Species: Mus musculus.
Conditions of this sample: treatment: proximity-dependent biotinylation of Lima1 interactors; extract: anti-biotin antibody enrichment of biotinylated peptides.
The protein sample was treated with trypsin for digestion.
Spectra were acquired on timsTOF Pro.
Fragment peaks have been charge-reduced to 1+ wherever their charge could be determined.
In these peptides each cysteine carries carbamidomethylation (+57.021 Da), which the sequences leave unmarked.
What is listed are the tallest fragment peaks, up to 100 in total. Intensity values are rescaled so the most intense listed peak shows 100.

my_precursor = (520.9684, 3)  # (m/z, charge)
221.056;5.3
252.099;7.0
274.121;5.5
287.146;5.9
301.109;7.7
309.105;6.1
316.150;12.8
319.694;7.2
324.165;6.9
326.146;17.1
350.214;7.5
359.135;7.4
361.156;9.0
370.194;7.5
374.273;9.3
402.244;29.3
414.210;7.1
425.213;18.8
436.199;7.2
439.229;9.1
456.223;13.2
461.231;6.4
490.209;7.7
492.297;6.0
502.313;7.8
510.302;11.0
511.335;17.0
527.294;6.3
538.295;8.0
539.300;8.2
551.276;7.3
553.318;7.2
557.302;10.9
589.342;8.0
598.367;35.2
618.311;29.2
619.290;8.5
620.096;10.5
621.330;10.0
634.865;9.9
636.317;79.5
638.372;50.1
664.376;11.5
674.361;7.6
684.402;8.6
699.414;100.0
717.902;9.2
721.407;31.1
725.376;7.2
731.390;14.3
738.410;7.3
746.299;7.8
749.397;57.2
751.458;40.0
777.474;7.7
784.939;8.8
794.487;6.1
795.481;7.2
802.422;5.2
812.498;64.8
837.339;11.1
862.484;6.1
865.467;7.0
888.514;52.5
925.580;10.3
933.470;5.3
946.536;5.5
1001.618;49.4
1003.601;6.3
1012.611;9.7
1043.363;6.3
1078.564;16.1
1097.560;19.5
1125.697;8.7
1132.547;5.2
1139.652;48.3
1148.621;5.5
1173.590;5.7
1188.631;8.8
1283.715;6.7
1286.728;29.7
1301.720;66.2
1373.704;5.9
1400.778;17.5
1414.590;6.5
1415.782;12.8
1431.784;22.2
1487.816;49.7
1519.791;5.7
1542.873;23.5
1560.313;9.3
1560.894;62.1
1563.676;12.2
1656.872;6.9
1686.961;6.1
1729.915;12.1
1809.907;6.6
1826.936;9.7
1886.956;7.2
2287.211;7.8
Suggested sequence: KFCLSILTSHVKK
Confidence: 99%
Calculated monoisotopic mass: 1559.8858 Da; Mass error: -1.5 ppm; Share of listed intensity explained: 39%; Species: Mus musculus; Measured neutral mass: 1559.883 Da
Assignments:
324.165,int. SHV
326.146,int. TSH
350.214,y6++
374.273,y3
425.213,int. TSHV
436.199,b3
439.229,int. LTSH
511.335,y4
598.367,y5
618.311,b5-H2O
619.290,b5-NH3
636.317,b5
699.414,y6
721.407,a6
731.390,b6-H2O
749.397,b6
794.487,y7-H2O
812.498,y7
862.484,b7
925.580,y8
1012.611,y9
1125.697,y10
1415.782,y12-NH3
1560.894,precursor